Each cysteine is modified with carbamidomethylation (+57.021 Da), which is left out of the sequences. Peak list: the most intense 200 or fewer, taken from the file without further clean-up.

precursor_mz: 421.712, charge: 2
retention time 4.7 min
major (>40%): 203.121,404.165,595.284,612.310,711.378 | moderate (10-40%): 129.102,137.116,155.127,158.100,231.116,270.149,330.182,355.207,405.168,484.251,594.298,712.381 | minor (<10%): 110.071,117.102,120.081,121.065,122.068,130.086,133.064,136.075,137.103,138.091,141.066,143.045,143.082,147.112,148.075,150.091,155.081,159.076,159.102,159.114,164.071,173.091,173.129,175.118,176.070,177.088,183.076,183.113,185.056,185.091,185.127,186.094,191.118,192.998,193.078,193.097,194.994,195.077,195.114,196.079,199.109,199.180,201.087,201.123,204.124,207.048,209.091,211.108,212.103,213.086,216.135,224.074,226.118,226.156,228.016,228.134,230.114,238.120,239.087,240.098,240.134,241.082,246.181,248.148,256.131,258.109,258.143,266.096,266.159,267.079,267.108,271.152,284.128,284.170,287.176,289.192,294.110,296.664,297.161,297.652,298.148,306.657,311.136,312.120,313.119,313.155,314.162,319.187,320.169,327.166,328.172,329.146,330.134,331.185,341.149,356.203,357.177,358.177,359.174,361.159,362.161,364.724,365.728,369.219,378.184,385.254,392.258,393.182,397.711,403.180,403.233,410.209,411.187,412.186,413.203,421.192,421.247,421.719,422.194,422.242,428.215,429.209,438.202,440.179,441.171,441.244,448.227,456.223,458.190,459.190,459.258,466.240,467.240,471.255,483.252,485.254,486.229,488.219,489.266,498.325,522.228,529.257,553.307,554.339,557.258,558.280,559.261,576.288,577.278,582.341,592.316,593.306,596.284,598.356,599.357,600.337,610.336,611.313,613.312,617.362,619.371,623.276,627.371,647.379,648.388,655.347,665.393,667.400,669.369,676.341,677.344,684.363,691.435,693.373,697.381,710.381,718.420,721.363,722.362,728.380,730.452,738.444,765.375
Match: MVQEAEK(+8)
Match probability: 0.99
Calculated mass: 841.4095 Da
Intensity explained: 53%
Observed mass: 841.409 Da
Labelled peaks: 137.12 (y1-H2O), 155.13 (y1), 173.09 (int(EA-CO)), 183.08 (int(EA-H2O)), 201.09 (int(EA)), 203.12 (a2), 204.12 (a2+i), 228.13 (int(VQ)), 230.11 (int(QE-CO)), 231.12 (b2), 240.10 (int(QE-H2O)), 258.11 (int(QE)), 266.16 (y2-H2O), 284.17 (y2), 297.65 (y5-H2O^2), 298.15 (y5-NH3^2), 306.66 (y5^2), 311.14 (int(QEA-H2O)), 329.15 (int(QEA)), 355.21 (y3), 357.18 (int(VQE)), 359.17 (b3), 413.20 (precursor-NH3^2), 428.22 (int(VQEA)), 458.19 (int(QEAE)), 459.19 (int(QEAE)+i), 466.24 (y4-H2O), 467.24 (y4-H2O+i), 484.25 (y4), 485.25 (y4+i), 488.22 (b4), 559.26 (b5), 594.30 (y5-H2O), 595.28 (y5-NH3), 596.28 (y5-NH3+i), 612.31 (y5), 613.31 (y5+i), 693.37 (y6-H2O), 711.38 (y6), 712.38 (y6+i)

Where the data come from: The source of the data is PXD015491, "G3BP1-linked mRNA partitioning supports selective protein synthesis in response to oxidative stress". This one is from Homo sapiens. Sample details: strain: PC-3; material: cells; extract: streptavidin pull-down of APEX-biotinylated proteins; silac mix: light empty-vector APEX control and heavy APEX-G3BP1. The digest was prepared with trypsin. Acquisition details: instrument Orbitrap Fusion Lumos, fragmentation HCD.